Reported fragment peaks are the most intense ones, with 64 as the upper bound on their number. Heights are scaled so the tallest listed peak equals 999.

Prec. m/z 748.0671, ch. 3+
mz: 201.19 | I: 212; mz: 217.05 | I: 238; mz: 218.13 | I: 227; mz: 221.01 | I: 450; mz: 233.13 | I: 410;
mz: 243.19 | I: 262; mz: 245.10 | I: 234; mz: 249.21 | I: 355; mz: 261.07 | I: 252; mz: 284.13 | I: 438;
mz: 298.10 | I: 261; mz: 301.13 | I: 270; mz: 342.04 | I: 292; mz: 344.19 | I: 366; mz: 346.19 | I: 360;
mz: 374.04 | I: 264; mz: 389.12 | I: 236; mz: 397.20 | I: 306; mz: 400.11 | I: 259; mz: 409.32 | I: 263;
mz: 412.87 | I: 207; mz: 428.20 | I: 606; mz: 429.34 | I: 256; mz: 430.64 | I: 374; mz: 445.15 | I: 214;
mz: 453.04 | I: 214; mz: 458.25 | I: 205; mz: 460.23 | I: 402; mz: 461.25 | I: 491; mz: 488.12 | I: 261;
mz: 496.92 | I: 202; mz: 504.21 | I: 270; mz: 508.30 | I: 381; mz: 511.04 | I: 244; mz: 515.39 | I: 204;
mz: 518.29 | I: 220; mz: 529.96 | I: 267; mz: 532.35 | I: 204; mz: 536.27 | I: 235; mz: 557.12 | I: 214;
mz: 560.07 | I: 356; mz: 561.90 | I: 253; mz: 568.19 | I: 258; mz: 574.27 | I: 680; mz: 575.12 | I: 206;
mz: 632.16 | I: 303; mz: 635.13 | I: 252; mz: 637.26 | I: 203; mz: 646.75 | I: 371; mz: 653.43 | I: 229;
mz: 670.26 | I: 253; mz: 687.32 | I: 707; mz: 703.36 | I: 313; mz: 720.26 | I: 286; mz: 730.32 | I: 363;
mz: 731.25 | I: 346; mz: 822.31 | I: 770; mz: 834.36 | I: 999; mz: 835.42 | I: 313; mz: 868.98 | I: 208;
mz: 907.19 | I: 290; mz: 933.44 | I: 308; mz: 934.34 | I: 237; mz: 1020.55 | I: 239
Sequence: VAILGGGDSAVDWALM(ox)LEPIAK
Match confidence: 0.90
Modifications: oxidation on M16
Formula: C101H164N24O31S
Monoisotopic mass: 2241.1715 Da
Explained intensity: 16%
Source protein: Ferredoxin--NADP reductase 2 (yumC, O05268)
Organism: Bacillus subtilis
Residues whose order the peaks leave open: V1-I3, D8-L15, P19-K22
Matched peaks: y4 = 428.20, y5 = 557.12, y6 = 670.26, y7²⁺ = 409.32, b3 = 284.13, b4 = 397.20, b7 = 568.19, b17-H2O²⁺ = 834.36

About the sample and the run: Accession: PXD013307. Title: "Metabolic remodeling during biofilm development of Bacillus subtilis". Organism of origin: Bacillus subtilis subsp. subtilis NCIB 3610 = ATCC 6051 = DSM 10. Experimental condition: strain: NCIB 3610; material: pellicle biofilm cells; time: 28 h. Digestion of the proteins employed trypsin. Fragmentation was carried out by HCD. Fragment masses are of low resolution, good to about 0.5 m/z.